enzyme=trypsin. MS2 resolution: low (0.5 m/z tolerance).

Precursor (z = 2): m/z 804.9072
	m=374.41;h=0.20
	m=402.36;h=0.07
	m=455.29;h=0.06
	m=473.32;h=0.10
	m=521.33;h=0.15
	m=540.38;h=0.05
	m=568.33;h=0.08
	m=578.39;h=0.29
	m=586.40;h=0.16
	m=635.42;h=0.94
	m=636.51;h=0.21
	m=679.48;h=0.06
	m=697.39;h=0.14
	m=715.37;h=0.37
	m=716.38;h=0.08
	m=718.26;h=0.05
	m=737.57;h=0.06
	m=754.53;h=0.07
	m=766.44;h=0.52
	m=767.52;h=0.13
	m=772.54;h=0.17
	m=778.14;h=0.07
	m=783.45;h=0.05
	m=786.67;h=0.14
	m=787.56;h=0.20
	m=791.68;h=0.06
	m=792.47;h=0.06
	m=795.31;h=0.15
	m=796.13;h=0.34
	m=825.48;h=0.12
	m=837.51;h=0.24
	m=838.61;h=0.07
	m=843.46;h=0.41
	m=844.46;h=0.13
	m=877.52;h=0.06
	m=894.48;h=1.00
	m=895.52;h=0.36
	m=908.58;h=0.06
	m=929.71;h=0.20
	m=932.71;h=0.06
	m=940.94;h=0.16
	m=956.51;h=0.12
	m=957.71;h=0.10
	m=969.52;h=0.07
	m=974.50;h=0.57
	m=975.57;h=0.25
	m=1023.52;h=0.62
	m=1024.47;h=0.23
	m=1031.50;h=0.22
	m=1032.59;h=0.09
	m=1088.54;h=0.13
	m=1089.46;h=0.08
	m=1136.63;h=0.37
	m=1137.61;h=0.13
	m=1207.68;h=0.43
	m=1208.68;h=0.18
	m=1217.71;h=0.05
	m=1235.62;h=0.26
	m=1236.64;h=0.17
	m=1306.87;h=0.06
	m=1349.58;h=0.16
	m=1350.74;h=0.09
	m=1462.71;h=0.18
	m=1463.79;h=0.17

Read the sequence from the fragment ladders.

Precursor (2+) at m/z 804.9072: neutral mass 1607.800 Da.

y ions in order from the C-terminus, measured from water plus a proton (19.018):
y 374.41: +355.39 = a gap that this step does not resolve
y 521.33: +146.92 = F
y 578.39: +57.06 = G
y 635.42: +57.03 = G
y 766.44: +131.02 = M
y 837.51: +71.07 = A
y 894.48: +56.97 = G
y 1023.52: +129.04 = E
y 1136.63: +113.11 = L/I
y 1207.68: +71.05 = A
y 1306.87: +99.19 = V
From the last y ion to the intact peptide (MH+): 301.94 = a gap that this step does not resolve

b series (read from the N-terminus; start 1.007, a proton):
b 402.36: +401.35 = a gap that this step does not resolve
b 473.32: +70.96 = A
b 586.40: +113.08 = L/I
b 715.37: +128.97 = E
b 772.54: +57.17 = G
b 843.46: +70.92 = A
b 974.50: +131.04 = M
b 1031.50: +57.00 = G
b 1088.54: +57.04 = G
b 1235.62: +147.08 = F
b 1349.58: +113.96 = N
b 1462.71: +113.13 = L/I
How far from the last b ion to MH+ minus water? 128.09 = K/Q

Putting the steps together: [gap 301.94]VALEGAMGGFNL(K/Q). This is not a full sequence. Any L could be I.

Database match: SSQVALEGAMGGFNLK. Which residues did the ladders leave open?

301.94 Da is SSQ, whose residues add up to 302.123.
Whole peptide: calculated 1607.798 Da, measured 1607.800.

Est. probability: 99%
What each peak is: y3+ (374.41); b4+ (402.36); b5-H2O+ (455.29); b5+ (473.32); y4+ (521.33); b6-H2O+ (568.33); y5+ (578.39); b6+ (586.40); y6+ (635.42); y6+ M+1 (636.51); b7-H2O+ (697.39); b7+ (715.37); b7+ M+1 (716.38); b8-H2O+ (754.53); y7+ (766.44); y7+ M+1 (767.52); b8+ (772.54); prec-H2O++ (796.13); b9-H2O+ (825.48); y8+ (837.51); y8+ M+1 (838.61); b9+ (843.46); b9+ M+1 (844.46); y9-NH3+ (877.52); y9+ (894.48); y9+ M+1 (895.52); b10-H2O+ (956.51); b10+ (974.50); b10+ M+1 (975.57); y10+ (1023.52); y10+ M+1 (1024.47); b11+ (1031.50); b11+ M+1 (1032.59); b12+ (1088.54); b12+ M+1 (1089.46); y11+ (1136.63); y11+ M+1 (1137.61); y12+ (1207.68); y12+ M+1 (1208.68); b13-H2O+ (1217.71); b13+ (1235.62); b13+ M+1 (1236.64); y13+ (1306.87); b14+ (1349.58); b14+ M+1 (1350.74); b15+ (1462.71); b15+ M+1 (1463.79)